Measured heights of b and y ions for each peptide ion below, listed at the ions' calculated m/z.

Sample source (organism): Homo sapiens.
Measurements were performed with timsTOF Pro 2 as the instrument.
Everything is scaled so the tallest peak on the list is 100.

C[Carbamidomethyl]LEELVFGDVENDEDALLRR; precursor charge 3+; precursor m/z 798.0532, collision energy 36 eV
274.122   29 "b2"
403.165   48 "b3"
532.207   16 "b4"
551.286   38 "y9++"
628.425   62 "y5"
645.291   36 "b5"
665.341   100 "y11++"
744.360   14 "b6"
751.366   41 "y13++"
824.900   96 "y14++"
872.495   57 "y7"
874.434   72 "y15++"
930.976   54 "y16++"
995.497   16 "y17++"
1060.019   20 "y18++"

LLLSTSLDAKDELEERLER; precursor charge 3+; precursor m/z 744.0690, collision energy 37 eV
227.175   24 "b2"
340.259   6 "b3"
427.292   27 "b4"
472.762   33 "y7++"
537.283   16 "y8++"
573.347   22 "y4"
594.796   11 "y9++"
643.846   14 "b12++"
694.362   32 "y11++"
702.389   20 "y5"
751.876   14 "y12++"
808.418   15 "y13++"
851.934   27 "y14++"
902.458   21 "y15++"
945.974   100 "y16++"
1002.516   82 "y17++"
1073.559   14 "y8"
1316.680   7 "y10"
1387.718   14 "y11"

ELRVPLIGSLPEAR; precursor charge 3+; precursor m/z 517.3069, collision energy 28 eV
236.629   54 "y4++"
246.156   17 "y2"
399.235   44 "b3"
472.251   89 "y4"
498.303   35 "b4"
585.336   8 "y5"
672.367   39 "y6"
708.440   100 "b6"
729.389   40 "y7"
821.524   17 "b7"
878.546   27 "b8"
965.578   41 "b9"
1078.662   33 "b10"

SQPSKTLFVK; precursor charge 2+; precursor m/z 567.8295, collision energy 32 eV
216.098   3 "b2"
246.181   26 "y2"
393.250   11 "y3"
506.334   23 "y4"
607.381   25 "y5"
629.325   8 "b6"
735.476   24 "y6"
742.409   8 "b7"
822.508   31 "y7"
889.478   3 "b8"
919.561   100 "y8"

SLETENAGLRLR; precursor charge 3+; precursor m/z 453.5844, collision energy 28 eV
288.203   28 "y2"
307.708   17 "y5++"
343.227   4 "y6++"
400.248   14 "y7++"
444.304   3 "y3"
464.770   19 "y8++"
515.294   75 "y9++"
557.388   13 "y4"
579.815   100 "y10++"
614.410   25 "y5"
636.357   13 "y11++"
685.447   8 "y6"
799.490   11 "y7"
928.532   7 "y8"

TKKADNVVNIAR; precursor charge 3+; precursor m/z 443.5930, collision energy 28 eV
246.156   11 "y2"
329.680   17 "b6++"
358.245   17 "b3"
359.240   25 "y3"
393.235   5 "y7++"
428.748   9 "b8++"
429.282   5 "b4"
473.283   100 "y4"
544.309   13 "b5"
572.352   45 "y5"
577.830   11 "b11++"
658.352   23 "b6"
671.420   9 "y6"
757.420   19 "b7"
785.463   16 "y7"
900.490   5 "y8"
970.532   5 "b9"
971.527   3 "y9"

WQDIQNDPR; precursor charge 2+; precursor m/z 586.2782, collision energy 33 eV
272.172   100 "y2"
315.145   5 "b2"
387.199   16 "y3"
430.172   42 "b3"
501.242   26 "y4"
543.256   31 "b4"
629.300   32 "y5"
742.384   36 "y6"
857.411   12 "y7"
900.385   6 "b7"
985.470   5 "y8"

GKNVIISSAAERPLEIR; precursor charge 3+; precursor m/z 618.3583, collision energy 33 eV
288.203   77 "y2"
300.167   62 "b3"
400.237   65 "b8++"
492.285   85 "y8++"
614.836   23 "y11++"
627.382   69 "y5"
671.378   23 "y12++"
727.920   50 "y13++"
777.454   88 "y14++"
799.467   88 "b8"
834.476   100 "y15++"
898.523   44 "y16++"

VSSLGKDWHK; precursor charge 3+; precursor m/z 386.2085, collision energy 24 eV
284.172   65 "y2"
357.190   23 "y5++"
385.701   100 "y6++"
442.243   49 "y7++"
444.245   88 "b5"
470.251   36 "y3"
485.759   46 "y8++"
529.275   73 "y9++"
585.278   64 "y4"
713.373   43 "y5"
770.394   25 "y6"
883.478   11 "y7"

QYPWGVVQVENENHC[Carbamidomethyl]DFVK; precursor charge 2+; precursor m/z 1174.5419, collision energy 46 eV
731.351   48 "b6"
805.366   66 "y6"
830.420   49 "b7"
958.478   15 "b8"
1057.547   100 "b9"
1390.606   44 "y11"

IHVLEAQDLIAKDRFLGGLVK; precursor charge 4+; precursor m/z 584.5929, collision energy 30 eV
246.181   25 "y2"
251.150   27 "b2"
350.219   32 "b3"
473.308   65 "y5"
566.846   100 "y10++"
592.345   43 "b5"
602.364   84 "y11++"
658.906   62 "y12++"
836.991   31 "y15++"
1004.589   12 "y9"
1019.552   12 "b9"